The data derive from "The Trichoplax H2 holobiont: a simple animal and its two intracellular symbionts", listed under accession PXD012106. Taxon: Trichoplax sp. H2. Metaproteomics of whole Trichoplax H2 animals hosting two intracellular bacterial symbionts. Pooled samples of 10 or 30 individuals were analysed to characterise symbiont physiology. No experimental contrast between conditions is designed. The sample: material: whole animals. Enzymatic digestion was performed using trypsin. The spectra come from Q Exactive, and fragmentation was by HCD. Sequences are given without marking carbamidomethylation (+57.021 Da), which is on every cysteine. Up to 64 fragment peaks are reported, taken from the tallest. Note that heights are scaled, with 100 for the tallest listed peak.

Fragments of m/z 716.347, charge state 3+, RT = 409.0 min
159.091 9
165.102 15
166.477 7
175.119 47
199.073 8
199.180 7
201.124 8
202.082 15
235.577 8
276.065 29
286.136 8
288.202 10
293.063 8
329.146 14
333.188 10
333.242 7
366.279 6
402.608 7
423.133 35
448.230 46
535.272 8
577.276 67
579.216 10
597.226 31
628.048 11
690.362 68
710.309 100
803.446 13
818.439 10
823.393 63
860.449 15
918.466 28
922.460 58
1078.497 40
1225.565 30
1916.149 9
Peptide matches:
* DAHDSALIVFCDLIECIR | confident
Modifications: only the fixed ones; Molecular formula: C92H147N25O30S2; Theoretical neutral mass: 2146.0187 Da; Cleavages seen: 12 of 17; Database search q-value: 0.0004
Fragment annotation:
175.119 → y(1)
276.065 → CD internal
288.202 → y(2)
423.133 → FCD internal
448.230 → y(3)
535.272 → b(10)++
577.276 → y(4)
579.216 → b(6)-H2O
597.226 → b(6)
690.362 → y(5)
710.309 → b(7)
803.446 → y(6)
823.393 → b(8)
918.466 → y(7)
922.460 → b(9)
1078.497 → y(8)
1225.565 → y(9)